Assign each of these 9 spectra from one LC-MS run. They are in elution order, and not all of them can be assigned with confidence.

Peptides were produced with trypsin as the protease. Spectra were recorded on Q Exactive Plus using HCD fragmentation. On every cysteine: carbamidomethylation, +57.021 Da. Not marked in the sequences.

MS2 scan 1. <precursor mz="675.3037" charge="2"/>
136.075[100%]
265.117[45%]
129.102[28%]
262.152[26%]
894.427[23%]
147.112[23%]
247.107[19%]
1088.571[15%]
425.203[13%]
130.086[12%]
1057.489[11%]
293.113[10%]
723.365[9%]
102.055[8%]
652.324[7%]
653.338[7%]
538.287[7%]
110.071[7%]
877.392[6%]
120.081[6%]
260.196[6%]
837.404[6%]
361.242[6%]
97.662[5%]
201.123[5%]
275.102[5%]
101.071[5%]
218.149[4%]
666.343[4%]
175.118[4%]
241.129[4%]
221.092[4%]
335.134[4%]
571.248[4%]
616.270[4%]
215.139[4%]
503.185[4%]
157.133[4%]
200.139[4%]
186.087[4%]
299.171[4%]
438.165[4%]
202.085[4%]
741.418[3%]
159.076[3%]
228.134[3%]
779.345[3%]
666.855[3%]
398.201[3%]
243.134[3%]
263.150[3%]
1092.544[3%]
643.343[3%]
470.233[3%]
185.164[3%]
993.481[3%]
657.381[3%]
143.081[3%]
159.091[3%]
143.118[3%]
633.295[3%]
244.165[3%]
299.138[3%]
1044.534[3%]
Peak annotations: 147.112 y1 +K | 425.203 y3 +YN(deam) | 538.287 y4 +L | 652.324 y5 +N | 723.365 y6 +A | 837.404 y7 +N | 894.427 y8 +G | 1057.489 y9 +Y | 293.113 b2 +EY | 129.102 y1-18 | 130.086 y1-17 | 877.392 y8-17 | 275.102 b2-18 | 438.165 b3-18 | 102.055 a1 | 265.117 a2 | 186.087 internal NA | 200.139 internal NL-28 | 221.092 internal YG | 228.134 internal NL | 299.171 internal ANL | 335.134 internal YGN | 136.075 imm. Y
Sequence: EYYGNANLYN(deam)K
Match confidence: very strong
Next best: none close
Modified residues: deamidation on N10
Calculated mass: 1348.5935 Da
Precursor mass error: -0.5 ppm
Bond coverage: 8 of 10
Order taken from the database: E1-Y2, Y9-N10

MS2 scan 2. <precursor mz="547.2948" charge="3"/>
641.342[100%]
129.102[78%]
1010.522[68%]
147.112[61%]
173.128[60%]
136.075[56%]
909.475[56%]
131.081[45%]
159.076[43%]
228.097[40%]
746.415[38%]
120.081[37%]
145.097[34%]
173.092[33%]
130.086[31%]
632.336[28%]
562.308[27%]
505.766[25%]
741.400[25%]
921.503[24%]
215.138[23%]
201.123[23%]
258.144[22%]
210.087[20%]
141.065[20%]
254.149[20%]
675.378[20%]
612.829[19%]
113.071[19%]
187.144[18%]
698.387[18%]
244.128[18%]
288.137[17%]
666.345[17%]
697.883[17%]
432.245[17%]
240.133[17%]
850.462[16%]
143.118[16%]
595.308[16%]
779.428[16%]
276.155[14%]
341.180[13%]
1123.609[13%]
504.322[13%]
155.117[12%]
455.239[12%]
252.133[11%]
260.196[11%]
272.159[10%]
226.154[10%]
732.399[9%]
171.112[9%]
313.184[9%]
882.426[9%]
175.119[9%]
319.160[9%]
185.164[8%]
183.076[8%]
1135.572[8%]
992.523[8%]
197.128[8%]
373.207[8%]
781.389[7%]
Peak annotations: 147.112 y1 +K | 909.475 y7 | 455.239 y7^2+ | 1010.522 y8 +T | 505.766 y8^2+ | 1123.609 y9 +L | 562.308 y9^2+ | 129.102 y1-18 | 130.086 y1-17 | 992.523 y8-18 | 185.164 a2 | 120.081 imm. F
Sequence: LVSTDLTPFQDKFK via the M+1 peak
Match confidence: moderate
Next best: none close

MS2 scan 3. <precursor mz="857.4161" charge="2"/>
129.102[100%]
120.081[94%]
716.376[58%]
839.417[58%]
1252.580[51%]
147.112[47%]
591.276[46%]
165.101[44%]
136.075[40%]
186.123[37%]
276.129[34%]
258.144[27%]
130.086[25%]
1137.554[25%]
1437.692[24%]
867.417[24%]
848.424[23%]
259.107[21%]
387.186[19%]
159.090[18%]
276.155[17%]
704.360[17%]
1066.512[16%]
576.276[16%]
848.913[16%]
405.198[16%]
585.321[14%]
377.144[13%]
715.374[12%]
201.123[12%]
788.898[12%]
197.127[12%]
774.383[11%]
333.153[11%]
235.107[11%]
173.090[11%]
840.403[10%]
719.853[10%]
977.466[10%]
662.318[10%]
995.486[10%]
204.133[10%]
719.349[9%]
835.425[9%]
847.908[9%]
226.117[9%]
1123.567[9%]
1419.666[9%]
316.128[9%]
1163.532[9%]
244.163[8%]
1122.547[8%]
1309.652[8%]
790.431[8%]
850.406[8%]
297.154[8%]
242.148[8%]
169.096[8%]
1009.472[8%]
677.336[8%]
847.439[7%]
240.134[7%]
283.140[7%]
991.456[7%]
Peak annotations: 147.112 y1 +K | 276.155 y2 +E | 405.198 y3 +E | 591.276 y4 +W | 704.360 y5 +L | 867.417 y6 +Y | 995.486 y7 +Q | 1066.512 y8 +A | 1137.554 y9 +A | 1252.580 y10 +D | 276.129 b2 +FQ | 333.153 b3 +G | 576.276 b5 +KD | 1009.472 b9 | 1122.547 b10 +L | 1437.692 b12 +WE | 719.349 b12^2+ | 129.102 y1-18 | 130.086 y1-17 | 258.144 y2-18 | 387.186 y3-18 | 850.406 y6-17 | 977.466 y7-18 | 774.383 y13-18^2+ | 259.107 b2-17 | 316.128 b3-17 | 991.456 b9-18 | 1419.666 b12-18 | 847.908 precursor-18^2+ | 186.123 internal GK | 120.081 imm. F | 136.075 imm. Y | 159.090 imm. W | 719.853 b12^2+ iso1
Sequence: FQGKDAAQYLWEEK via the M+1 peak
Match confidence: very strong
Next best: none close
Modified residues: none
Calculated mass: 1711.8206 Da
Bond coverage: 12 of 13
Order taken from the database: F1-Q2

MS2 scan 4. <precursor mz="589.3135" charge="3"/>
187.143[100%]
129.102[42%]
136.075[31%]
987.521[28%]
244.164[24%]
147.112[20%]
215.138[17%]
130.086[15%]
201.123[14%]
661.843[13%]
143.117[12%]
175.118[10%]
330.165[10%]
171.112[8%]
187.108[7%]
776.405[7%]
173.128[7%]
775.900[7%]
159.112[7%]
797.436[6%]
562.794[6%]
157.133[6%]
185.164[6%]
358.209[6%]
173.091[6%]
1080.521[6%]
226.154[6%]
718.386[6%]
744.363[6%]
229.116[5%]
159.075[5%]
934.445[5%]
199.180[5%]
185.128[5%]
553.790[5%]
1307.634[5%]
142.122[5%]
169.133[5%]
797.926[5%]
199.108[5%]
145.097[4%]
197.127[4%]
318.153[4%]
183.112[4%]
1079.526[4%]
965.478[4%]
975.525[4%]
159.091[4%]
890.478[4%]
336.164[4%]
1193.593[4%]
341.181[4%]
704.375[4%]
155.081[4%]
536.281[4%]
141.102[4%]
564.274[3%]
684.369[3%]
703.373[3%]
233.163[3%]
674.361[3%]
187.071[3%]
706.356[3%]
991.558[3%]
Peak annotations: 147.112 y1 +K | 244.164 y2 +P | 358.209 y3 +N | 890.478 y8 | 987.521 y9 +P | 562.794 y10^2+ +H | 661.843 y12^2+ +PT | 718.386 y13^2+ +L | 775.900 y14^2+ +D | 215.138 b2 +TI | 330.165 b3 +D | 129.102 y1-18 | 130.086 y1-17 | 226.154 y2-18 | 341.181 y3-17 | 553.790 y10-18^2+ | 197.127 b2-18 | 187.143 a2 | 157.133 internal AL-28 | 171.112 internal PT-28 | 185.128 internal AL | 199.108 internal PT | 201.123 internal ID-28 | 229.116 internal ID | 318.153 internal PTH-18 | 336.164 internal PTH | 776.405 y14^2+ iso1
Sequence: TIDLPTHPNSFALNPK via the M+1 peak
Match confidence: very strong
Next best: none close
Modified residues: none
Calculated mass: 1763.9206 Da
Bond coverage: 9 of 15
Order taken from the database: T1-I2, P5-T6, N9-L13

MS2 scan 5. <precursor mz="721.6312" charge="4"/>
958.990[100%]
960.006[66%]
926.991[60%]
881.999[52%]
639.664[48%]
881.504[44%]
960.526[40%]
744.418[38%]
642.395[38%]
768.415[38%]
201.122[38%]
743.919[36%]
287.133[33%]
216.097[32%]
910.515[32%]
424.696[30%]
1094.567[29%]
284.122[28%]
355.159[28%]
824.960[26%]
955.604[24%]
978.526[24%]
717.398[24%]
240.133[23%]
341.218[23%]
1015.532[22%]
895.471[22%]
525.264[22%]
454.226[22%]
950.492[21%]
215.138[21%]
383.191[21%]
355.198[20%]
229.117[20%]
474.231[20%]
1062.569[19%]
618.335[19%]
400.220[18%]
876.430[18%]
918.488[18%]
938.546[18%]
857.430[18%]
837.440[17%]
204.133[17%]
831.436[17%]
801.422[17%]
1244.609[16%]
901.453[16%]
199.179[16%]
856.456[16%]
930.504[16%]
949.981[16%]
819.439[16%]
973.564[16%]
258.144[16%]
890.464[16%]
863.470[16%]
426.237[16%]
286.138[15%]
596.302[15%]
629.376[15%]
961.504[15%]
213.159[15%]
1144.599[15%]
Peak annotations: 204.133 y2 +GK | 743.919 y14^2+ | 801.422 y15^2+ +D | 958.990 y18^2+ +PM(ox)A | 639.664 y18^3+ | 1015.532 y19^2+ +L | 1094.567 y21^2+ +SA | 240.133 b3 +APA | 355.159 b4 +D | 454.226 b5 +V | 525.264 b6 +A | 596.302 b7 +A | 901.453 y17-18^2+ | 926.991 y18-64^2+ | 949.981 y18-18^2+ | 1062.569 y21-64^2+ | 961.504 precursor^3+ | 258.144 internal AVS | 284.122 internal PAD | 286.138 internal ADV | 341.218 internal VAAV | 383.191 internal PADV | 744.418 y14^2+ iso1
Sequence: APADVAAVSALPM(ox)ADGRTVEETRAALVGK via the M+1 peak
Match confidence: moderate
Next best: APADVAAVSALP(ox)MADGRTVEETRAALVGK via the M+1 peak, very weak
Localization is not certain.

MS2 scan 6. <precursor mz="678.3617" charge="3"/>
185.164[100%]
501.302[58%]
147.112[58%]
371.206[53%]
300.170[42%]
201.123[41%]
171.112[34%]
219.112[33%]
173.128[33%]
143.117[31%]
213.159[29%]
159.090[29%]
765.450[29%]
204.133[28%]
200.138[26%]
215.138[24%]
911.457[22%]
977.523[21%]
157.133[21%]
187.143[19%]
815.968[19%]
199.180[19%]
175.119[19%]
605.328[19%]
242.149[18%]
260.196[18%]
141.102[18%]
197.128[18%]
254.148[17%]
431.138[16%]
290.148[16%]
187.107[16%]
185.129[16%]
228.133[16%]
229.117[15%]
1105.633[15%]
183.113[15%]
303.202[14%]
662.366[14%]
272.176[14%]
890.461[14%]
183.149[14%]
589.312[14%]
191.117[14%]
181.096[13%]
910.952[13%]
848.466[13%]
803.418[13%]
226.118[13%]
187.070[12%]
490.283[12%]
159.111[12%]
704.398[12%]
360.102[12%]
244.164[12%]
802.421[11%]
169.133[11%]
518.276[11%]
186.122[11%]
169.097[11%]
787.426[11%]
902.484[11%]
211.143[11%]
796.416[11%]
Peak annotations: 147.112 y1 +K | 204.133 y2 +G | 303.202 y3 +V | 501.302 y5 +PT | 977.523 y9 | 910.952 y16^2+ | 213.159 b2 +LV | 186.122 y2-18 | 187.107 y2-17 | 242.149 y5-18^2+ | 185.164 a2 | 360.102 internal N(deam)DE | 431.138 internal N(deam)DEA | 159.090 imm. W | 911.457 y16^2+ iso1
Sequence: LVN(deam)DEAWVKDTFIPTVGK
Match confidence: weak
Next best: LVNDEAWVKDTFIPTVGK via the M+1 peak, very weak
Deamidation and a 13C precursor both add about 1 Da.

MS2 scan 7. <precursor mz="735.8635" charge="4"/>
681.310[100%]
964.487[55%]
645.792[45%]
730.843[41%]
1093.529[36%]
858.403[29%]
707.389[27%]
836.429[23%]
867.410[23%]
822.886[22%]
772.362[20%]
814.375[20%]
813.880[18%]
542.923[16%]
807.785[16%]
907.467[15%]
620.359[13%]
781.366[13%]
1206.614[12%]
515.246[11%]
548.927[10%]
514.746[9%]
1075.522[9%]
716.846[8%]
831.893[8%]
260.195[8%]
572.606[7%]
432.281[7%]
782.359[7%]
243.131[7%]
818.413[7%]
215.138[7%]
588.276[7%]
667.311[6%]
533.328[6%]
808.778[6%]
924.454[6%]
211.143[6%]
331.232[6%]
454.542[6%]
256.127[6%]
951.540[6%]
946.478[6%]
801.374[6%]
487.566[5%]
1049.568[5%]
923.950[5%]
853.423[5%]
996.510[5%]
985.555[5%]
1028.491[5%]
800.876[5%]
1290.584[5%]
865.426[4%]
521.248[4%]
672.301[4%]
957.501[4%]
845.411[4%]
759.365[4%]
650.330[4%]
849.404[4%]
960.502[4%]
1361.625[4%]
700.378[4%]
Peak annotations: 260.195 y2 +LK | 331.232 y3 +A | 432.281 y4 +T | 533.328 y5 +T | 620.359 y6 +S | 707.389 y7 +S | 836.429 y8 +E | 907.467 y9 +A | 964.487 y10 +G | 1093.529 y11 +E | 1206.614 y12 +I | 650.330 b5 | 865.426 b8 +GTG | 1028.491 b9 +Y | 514.746 b9^2+ | 588.276 b10^2+ +F | 1290.584 b11 +D | 645.792 b11^2+ | 1361.625 b12 +A | 681.310 b12^2+ | 454.542 b12^3+ | 730.843 b13^2+ +V | 487.566 b13^3+ | 781.366 b14^2+ +T | 521.248 b14^3+ | 831.893 b15^2+ +T | 867.410 b16^2+ +A | 923.950 b17^2+ +I | 818.413 y8-18 | 946.478 y10-18 | 1075.522 y11-18 | 672.301 b12-18^2+ | 772.362 b14-18^2+ | 822.886 b15-18^2+ | 858.403 b16-18^2+ | 215.138 internal IE-28 | 243.131 internal IE | 515.246 b9^2+ iso1 | 924.454 b17^2+ iso1
Sequence: HQREVGTGYFDAVTTAIEGAESSTTALK via the M+1 peak
Match confidence: very strong
Next best: none close
Modified residues: none
Calculated mass: 2938.4308 Da
Bond coverage: 20 of 27
Order taken from the database: H1-V5, G6-G8, L27-K28

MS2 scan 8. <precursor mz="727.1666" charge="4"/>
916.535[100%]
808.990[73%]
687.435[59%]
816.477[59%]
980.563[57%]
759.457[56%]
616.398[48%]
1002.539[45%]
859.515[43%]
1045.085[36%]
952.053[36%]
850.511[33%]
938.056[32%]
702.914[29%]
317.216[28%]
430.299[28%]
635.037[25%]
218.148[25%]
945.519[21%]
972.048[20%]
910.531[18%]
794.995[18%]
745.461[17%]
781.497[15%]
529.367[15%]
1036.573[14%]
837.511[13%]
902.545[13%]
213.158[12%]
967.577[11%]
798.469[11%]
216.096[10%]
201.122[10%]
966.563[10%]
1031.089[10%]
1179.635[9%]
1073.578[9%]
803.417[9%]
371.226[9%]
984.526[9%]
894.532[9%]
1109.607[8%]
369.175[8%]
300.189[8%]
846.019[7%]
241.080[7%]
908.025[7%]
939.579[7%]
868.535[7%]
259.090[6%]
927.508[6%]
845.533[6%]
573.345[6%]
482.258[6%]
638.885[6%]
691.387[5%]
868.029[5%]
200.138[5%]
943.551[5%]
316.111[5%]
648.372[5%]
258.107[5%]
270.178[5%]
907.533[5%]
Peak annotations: 218.148 y2 +AK | 317.216 y3 +V | 430.299 y4 +I | 529.367 y5 +V | 616.398 y6 +S | 687.435 y7 +A | 816.477 y8 +E | 945.519 y9 +E | 1002.539 y10 +G | 1073.578 y11 +A | 213.158 b2 +IV | 910.531 b8 | 638.885 b11^2+ +PLR | 702.914 b12^2+ +Q | 759.457 b13^2+ +I | 808.990 b14^2+ +V | 859.515 b15^2+ +T | 573.345 b15^3+ | 916.535 b16^2+ +N | 952.053 b17^2+ +A | 635.037 b17^3+ | 980.563 b18^2+ +G | 1045.085 b19^2+ +E | 1109.607 b20^2+ +E | 200.138 y2-18 | 201.122 y2-17 | 300.189 y3-17 | 798.469 y8-18 | 927.508 y9-18 | 984.526 y10-18 | 850.511 b15-18^2+ | 907.533 b16-18^2+ | 908.025 b16-17^2+ | 972.048 b18-17^2+ | 1036.573 b19-17^2+ | 1179.635 b22-18^2+ | 216.096 internal TN | 241.080 internal EE-18 | 258.107 internal AGE | 259.090 internal EE | 316.111 internal GEE | 371.226 internal ASVI
Sequence: IVLRAVEEPLRQIVTNAGEEASVIVAK via the M+1 peak
Match confidence: very strong
Next best: none close
Modified residues: none
Calculated mass: 2903.6444 Da
Bond coverage: 17 of 26
Order taken from the database: I1-V2, L3-E8, P9-R11, A26-K27

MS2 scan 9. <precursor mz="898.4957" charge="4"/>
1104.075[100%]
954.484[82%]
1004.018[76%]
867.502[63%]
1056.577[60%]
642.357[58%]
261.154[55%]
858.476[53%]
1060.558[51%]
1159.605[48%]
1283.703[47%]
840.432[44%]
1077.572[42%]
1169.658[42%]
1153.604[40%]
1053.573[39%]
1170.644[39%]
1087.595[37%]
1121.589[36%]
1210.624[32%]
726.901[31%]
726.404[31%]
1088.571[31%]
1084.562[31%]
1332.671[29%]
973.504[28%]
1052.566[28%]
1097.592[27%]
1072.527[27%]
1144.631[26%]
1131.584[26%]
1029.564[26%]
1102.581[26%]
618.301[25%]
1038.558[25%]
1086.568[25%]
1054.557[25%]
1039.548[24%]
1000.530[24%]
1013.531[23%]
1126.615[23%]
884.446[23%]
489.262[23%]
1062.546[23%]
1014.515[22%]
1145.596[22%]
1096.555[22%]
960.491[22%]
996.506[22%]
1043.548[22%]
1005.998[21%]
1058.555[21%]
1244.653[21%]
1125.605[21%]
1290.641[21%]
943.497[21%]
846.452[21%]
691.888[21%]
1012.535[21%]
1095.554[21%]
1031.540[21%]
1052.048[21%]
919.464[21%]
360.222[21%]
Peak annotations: 261.154 y2 +NK | 360.222 y3 +V | 489.262 y4 +E | 618.301 y5 +E | 919.464 y8 +TTV | 1332.671 y12 | 840.432 y15^2+ +SFI | 954.484 y17^2+ +DL | 1004.018 y18^2+ +V | 1060.558 y19^2+ +L | 1104.075 y20^2+ +S | 1153.604 y21^2+ +V | 1210.624 y22^2+ +N | 858.476 b8 | 1056.577 b10 +PT | 1169.658 b11 +I | 1283.703 b12 +N | 642.357 b12^2+ | 691.888 b13^2+ +V | 1052.048 y19-17^2+ | 1095.554 y20-17^2+ | 1038.558 b10-18 | 1039.548 b10-17 | 726.404 b14-18^2+ | 726.901 b14-18^2+ iso1
Sequence: LDGFAVRVPTINVSLVDLSFIAARDTTVEEVNK via the M+2 peak
Match confidence: strong
Next best: none close
Modified residues: none
Calculated mass: 3587.9199 Da
Bond coverage: 15 of 32
Order taken from the database: L1-V8, P9-T10, D17-L18, S19-I21, A22-D25, T26-V28, N32-K33